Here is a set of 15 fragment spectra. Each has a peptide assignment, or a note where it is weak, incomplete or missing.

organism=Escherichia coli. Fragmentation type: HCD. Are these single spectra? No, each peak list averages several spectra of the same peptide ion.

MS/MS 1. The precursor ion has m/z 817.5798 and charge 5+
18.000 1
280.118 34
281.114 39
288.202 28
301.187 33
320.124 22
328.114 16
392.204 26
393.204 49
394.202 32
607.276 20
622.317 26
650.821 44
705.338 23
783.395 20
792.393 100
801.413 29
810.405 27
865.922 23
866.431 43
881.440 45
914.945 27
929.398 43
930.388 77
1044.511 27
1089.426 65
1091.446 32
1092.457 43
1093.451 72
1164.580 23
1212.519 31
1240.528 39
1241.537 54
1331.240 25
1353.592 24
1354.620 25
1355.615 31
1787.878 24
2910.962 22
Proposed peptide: APMMQTEDGQIEESYSISAGLDFPSVGPQHAYLNSTGR (60%)
Annotated peaks:
y12++ 650.821
y15-H2O++ 783.395
y15++ 792.393
y7+ 810.405
y16++ 865.922
y16++ M+1 866.431
y8+ 881.440
b10+ 1089.426

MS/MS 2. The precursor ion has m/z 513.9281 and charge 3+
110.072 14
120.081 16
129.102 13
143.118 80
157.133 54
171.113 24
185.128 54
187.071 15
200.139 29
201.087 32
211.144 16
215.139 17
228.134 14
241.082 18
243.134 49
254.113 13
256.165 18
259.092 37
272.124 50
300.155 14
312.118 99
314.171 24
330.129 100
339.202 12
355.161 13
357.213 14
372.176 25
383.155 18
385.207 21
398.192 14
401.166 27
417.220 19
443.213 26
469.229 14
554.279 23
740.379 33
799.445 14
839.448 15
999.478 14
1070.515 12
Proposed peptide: AVGEIAC(cam)VSVHGANR (99%)
Bond coverage: 8 of 14; From protein: Succinate dehydrogenase flavoprotein subunit (sdhA, P0AC41)
Annotated peaks:
imm. H 110.072
a2+ 143.118
b2+ 171.113
a3+ 200.139
b3+ 228.134
int(GEI) 300.155
int(EIA) 314.171
y4+ 417.220
y5+ 554.279
y7+ 740.379
y8+ 839.448
y9+ 999.478
y10+ 1070.515

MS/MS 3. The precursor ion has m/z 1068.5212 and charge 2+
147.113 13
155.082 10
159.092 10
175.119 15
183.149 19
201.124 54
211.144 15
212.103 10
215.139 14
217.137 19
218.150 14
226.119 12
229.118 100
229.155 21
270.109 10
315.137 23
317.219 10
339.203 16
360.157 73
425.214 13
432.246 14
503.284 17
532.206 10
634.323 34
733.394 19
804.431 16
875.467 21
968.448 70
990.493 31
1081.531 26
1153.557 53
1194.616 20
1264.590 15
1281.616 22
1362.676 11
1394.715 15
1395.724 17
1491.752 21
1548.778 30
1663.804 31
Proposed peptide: DLMIDGPLQYDAAVMADVAK (99%)
Bond coverage: 17 of 19; From protein: Phosphate acetyltransferase (pta, P0A9M8)
Annotated peaks:
y1+ 147.113
int(GP) 155.082
int(PL-CO) 183.149
a2+ 201.124
int(PL) 211.144
y2+ 218.150
b2+ 229.118
int(DGP) 270.109
y3+ 317.219
int(PLQ) 339.203
b3+ 360.157
y4+ 432.246
y5+ 503.284
y6+ 634.323
y7+ 733.394
y8+ 804.431
y9+ 875.467
y10+ 990.493
y11+ 1153.557
y12-NH3+ 1264.590
y12+ 1281.616
y14+ 1491.752
y15+ 1548.778
y16+ 1663.804

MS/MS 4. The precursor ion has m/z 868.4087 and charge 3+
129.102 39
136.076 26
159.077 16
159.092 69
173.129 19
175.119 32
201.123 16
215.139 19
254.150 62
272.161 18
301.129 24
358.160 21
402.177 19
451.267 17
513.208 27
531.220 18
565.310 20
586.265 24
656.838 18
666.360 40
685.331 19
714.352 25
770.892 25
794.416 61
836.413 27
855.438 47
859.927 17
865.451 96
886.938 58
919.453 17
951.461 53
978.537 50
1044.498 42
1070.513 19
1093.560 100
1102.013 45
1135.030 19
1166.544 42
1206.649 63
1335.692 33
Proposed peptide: ASIEDWETMIDTNNKGLVYM(ox)TR (99%)
Bond coverage: 14 of 21
Annotated peaks:
imm. Y 136.076
b2+ 159.077
imm. W 159.092
int(SI-CO) 173.129
y1+ 175.119
int(SI) 201.123
b3-H2O+ 254.150
b3+ 272.161
int(IED) 358.160
y4+ 586.265
y11++ 656.838
y5+ 685.331
y12++ 714.352
y13++ 770.892
y14++ 836.413
y7+ 855.438
y15++ 886.938
y16-CH4SO++ 919.453
y16++ 951.461
y17++ 1044.498
y18++ 1102.013
y19++ 1166.544

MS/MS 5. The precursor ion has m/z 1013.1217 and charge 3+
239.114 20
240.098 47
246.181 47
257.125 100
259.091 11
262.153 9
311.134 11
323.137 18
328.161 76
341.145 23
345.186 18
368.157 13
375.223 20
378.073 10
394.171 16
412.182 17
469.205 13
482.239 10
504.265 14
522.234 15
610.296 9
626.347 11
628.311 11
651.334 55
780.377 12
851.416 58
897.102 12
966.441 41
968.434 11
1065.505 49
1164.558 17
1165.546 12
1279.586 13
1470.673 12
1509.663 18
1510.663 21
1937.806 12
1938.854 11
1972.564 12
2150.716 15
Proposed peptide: AQQQTAGADASANN(deam)AKDDDVVDAEFEEVK (50%); AQQQTAGADASAN(deam)NAKDDDVVDAEFEEVK (50%)
From protein: Chaperone protein DnaK (dnaK, P0A6Y8)
Annotated peaks, taking the likeliest candidate:
y2+ 246.181
int(QQ) 257.125
int(EE) 259.091
b3-NH3+ 311.134
b3+ 328.161
y3+ 375.223
y4+ 504.265
b6-H2O+ 610.296
b6+ 628.311
y5+ 651.334
y6+ 780.377
y7+ 851.416
y8+ 966.441
y9+ 1065.505
y11+ 1279.586
y13+ 1509.663
b16-H2O+ 1510.663

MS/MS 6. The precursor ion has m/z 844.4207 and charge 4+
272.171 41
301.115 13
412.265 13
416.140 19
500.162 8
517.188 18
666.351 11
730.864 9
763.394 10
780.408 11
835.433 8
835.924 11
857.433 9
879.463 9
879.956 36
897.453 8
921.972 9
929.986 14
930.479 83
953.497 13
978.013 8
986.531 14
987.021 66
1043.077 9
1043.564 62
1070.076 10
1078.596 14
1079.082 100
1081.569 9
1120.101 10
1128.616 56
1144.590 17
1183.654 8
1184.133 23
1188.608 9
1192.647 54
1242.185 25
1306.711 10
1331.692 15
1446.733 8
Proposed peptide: DAN(deam)DTGSTEVQVALLTAQIN(deam)HLQGHFAEHKK (95%)
Bond coverage: 14 of 30; From protein: Small ribosomal subunit protein uS15 (rpsO, P0ADZ4)
Annotated peaks:
y3+ 412.265
b5-H2O+ 500.162
y11++ 666.351
y13++ 780.408
y14-H2O++ 835.433
y14-NH3++ 835.924
y15++ 879.956
y16-NH3++ 921.972
y16++ 930.479
y8+ 953.497
y17-H2O++ 978.013
y17++ 987.021
y18++ 1043.564
y19-H2O++ 1070.076
y19++ 1079.082
y20-NH3++ 1120.101
y20++ 1128.616
y21-NH3++ 1184.133
y21++ 1192.647
y22++ 1242.185
y23++ 1306.711
y11+ 1331.692
y12+ 1446.733

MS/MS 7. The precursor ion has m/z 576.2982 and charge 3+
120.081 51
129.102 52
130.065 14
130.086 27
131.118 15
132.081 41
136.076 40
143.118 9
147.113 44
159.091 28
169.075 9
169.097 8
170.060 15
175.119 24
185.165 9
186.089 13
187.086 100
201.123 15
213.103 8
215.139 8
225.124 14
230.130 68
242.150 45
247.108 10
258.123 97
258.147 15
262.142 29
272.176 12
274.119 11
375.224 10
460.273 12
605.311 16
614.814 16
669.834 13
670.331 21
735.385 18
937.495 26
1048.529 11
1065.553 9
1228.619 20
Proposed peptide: AWIQYQGFKTEIDK (99%)
Bond coverage: 8 of 13; From protein: NAD-dependent malic enzyme (maeA, P26616)
Annotated peaks:
imm. F 120.081
y1-H2O+ 129.102
y1-NH3+ 130.086
imm. Y 136.076
y1+ 147.113
imm. W 159.091
int(QG) 186.089
a2+ 230.130
int(IQ) 242.150
b2+ 258.123
y2+ 262.142
y3+ 375.224
y5+ 605.311
y10++ 614.814
y11-H2O++ 669.834
y11-NH3++ 670.331
y12++ 735.385
y8+ 937.495
y9-NH3+ 1048.529
y9+ 1065.553
y10+ 1228.619

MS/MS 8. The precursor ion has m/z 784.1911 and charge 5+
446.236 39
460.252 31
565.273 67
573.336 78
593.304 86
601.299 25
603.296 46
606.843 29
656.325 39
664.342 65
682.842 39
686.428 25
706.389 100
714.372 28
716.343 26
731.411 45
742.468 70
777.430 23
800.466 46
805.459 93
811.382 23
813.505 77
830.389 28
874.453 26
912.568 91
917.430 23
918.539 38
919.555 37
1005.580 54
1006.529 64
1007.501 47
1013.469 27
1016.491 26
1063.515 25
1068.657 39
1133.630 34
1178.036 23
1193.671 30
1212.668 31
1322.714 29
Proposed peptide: DKLFNLPFNMNTFHQMWGVKDPQEAQNIINAQK (60%)
Annotated peaks:
y4+ 460.252
y5+ 573.336
b5-NH3+ 601.299
y6+ 686.428
b6+ 731.411
y7+ 800.466

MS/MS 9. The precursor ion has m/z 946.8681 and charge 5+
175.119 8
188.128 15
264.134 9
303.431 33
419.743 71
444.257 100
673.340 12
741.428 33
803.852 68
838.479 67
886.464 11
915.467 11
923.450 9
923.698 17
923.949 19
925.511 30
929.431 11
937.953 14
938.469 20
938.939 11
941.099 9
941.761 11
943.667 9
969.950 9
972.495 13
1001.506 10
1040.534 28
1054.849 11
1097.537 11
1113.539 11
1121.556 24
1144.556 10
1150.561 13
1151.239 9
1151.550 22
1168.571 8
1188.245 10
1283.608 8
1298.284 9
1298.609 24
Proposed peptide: ATPVRIYTNAEELVGKPFRDLGEVSGDSC(cam)QASNQDSPPSIPTAR (90%)
Bond coverage: 12 of 43; From protein: Outer membrane lipoprotein RcsF (rcsF, P69411)
Annotated peaks:
y1+ 175.119
y8++ 419.743
y4+ 444.257
b12++ 673.340
y7+ 741.428
y8+ 838.479
y9+ 925.511
b27+++ 972.495
b28+++ 1001.506
y10+ 1040.534
b29+++ 1054.849
b30+++ 1097.537
b33+++ 1188.245
b36+++ 1298.284
b36+++ M+1 1298.609

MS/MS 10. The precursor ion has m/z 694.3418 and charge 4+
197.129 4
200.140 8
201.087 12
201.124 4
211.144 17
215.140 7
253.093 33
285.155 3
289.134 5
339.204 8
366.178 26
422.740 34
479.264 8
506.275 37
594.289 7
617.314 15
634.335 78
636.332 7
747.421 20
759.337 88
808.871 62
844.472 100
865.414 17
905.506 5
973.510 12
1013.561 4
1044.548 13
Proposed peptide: DHLLDELDHN(deam)WEVLAEPIQTVMR (90%)
Bond coverage: 10 of 22; From protein: Adenylosuccinate lyase (purB, P0AB89)
Annotated peaks:
int(AE) 201.087
int(TV) 201.124
int(PI) 211.144
b2+ 253.093
y2-NH3+ 289.134
int(PIQ) 339.204
b3+ 366.178
y7++ 422.740
b4+ 479.264
y4+ 506.275
b5+ 594.289
y5-NH3+ 617.314
y5+ 634.335
y6+ 747.421
y7+ 844.472
y8+ 973.510
y9+ 1044.548

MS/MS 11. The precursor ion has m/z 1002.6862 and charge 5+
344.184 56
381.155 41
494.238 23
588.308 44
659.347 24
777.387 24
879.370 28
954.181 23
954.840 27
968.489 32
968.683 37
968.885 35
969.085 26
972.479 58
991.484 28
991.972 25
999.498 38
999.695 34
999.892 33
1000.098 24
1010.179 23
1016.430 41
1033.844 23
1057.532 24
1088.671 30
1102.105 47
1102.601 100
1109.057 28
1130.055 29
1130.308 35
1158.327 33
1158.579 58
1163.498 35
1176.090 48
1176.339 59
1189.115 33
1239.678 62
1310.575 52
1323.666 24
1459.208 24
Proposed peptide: DGHALSDEEIRFFINGIRDNTISEGQIAALAMTIFFHDMTMPER (60%)
Annotated peaks:
b4+ 381.155
b5+ 494.238
y7+ 879.370
b26+++ 972.479
y17++ 991.484
y17++ M+1 991.972
b27+++ 1010.179
y8+ 1016.430
b28+++ 1033.844
b29+++ 1057.532
y9+ 1163.498
y10+ 1310.575

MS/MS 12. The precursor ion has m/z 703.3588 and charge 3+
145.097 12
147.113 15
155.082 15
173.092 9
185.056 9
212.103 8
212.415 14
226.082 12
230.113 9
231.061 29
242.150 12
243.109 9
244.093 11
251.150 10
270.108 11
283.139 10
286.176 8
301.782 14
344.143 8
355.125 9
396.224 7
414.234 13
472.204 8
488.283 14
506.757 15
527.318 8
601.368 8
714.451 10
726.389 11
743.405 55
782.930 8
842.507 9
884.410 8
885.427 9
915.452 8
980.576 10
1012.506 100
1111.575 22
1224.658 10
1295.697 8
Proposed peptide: ATQN(deam)ELDVDAAHQLIANGVK (90%)
Bond coverage: 6 of 19; From protein: NADP-specific glutamate dehydrogenase (gdhA, P00370)
Annotated peaks:
a2+ 145.097
y1+ 147.113
b2-H2O+ 155.082
b2+ 173.092
b3-H2O+ 283.139
y3-NH3+ 286.176
y5+ 488.283
y6+ 601.368
y7+ 714.451
y8+ 842.507

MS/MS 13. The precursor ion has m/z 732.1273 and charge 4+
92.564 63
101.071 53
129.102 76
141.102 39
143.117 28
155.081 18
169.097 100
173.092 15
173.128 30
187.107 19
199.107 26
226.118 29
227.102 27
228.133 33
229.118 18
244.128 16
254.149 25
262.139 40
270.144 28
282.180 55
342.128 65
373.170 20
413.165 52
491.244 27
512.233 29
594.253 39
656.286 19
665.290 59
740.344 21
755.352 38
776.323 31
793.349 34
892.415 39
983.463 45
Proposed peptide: DKPEDAVLDVQGIATVTPAIVQACTQDK (90%)
Bond coverage: 10 of 27; From protein: Acid stress chaperone HdeA (hdeA, P0AES9)
Annotated peaks:
imm. Q 101.071
y1-H2O+ 129.102
b2-H2O+ 226.118
b2-NH3+ 227.102
b2+ 244.128
y2+ 262.139
int(TPA) 270.144
int(PAI) 282.180
int(PED) 342.128
y3-NH3+ 373.170
int(PEDA) 413.165
y4+ 491.244
int(PEDAV) 512.233
y5+ 594.253
b6+ 656.286
y6+ 665.290
b7+ 755.352
y7-NH3+ 776.323
y7+ 793.349
y8+ 892.415
b9+ 983.463

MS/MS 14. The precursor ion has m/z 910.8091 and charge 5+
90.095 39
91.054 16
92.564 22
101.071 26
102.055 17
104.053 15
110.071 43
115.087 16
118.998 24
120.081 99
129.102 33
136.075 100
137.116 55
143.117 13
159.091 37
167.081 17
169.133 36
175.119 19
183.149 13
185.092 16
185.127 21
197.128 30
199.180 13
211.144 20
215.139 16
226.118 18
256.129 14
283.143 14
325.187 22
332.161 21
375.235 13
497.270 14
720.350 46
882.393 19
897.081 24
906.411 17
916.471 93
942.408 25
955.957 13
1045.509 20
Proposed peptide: DGVYHC(cam)LIC(cam)DAPLFHSQTKYDSGCGWPSFYEPVSEESIR (60%)
Annotated peaks:
imm. Q 101.071
imm. E 102.055
imm. H 110.071
imm. F 120.081
imm. Y 136.075
imm. W 159.091
int(PS-H2O) 167.081
int(PV-CO) 169.133
y1+ 175.119
int(PL-CO) 183.149
int(PS) 185.092
int(PV) 197.128
int(PL) 211.144
int(PSF) 332.161
y3+ 375.235
y6+ 720.350
y8+ 916.471
b25+++ 942.408
y9+ 1045.509

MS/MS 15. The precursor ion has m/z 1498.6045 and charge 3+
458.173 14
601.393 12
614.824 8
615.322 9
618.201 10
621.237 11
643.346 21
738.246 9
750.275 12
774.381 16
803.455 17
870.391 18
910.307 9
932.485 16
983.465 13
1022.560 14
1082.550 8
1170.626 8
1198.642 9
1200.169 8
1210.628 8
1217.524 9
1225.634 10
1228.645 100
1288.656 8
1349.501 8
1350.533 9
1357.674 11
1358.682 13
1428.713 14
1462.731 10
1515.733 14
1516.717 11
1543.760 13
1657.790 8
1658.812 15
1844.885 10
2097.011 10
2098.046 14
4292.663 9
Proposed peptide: C(cam)NSEYTYEDN(deam)GMYIC(cam)PEC(cam)AYEWNDAEPAQESDELIVK (30%); C(cam)NSEYTYEDNGMYIC(cam)PEC(cam)AYEWN(deam)DAEPAQESDELIVK (15%); C(cam)N(deam)SEYTYEDNGMYIC(cam)PEC(cam)AYEWNDAEPAQESDELIVK (15%)
Annotated peaks, taking the likeliest candidate:
int(PEC(cam)A) 458.173
y5+ 601.393
y11++ 614.824
y11++ M+1 615.322
int(PEC(cam)AY) 621.237
b6-NH3+ 738.246
int(PEC(cam)AYE) 750.275
y7+ 803.455
y8+ 932.485
y11-H2O+ 1210.628
y11+ 1228.645
y12+ 1357.674
y12+ M+1 1358.682
y13+ 1428.713
y14+ 1543.760
y15+ 1657.790
y15+ M+1 1658.812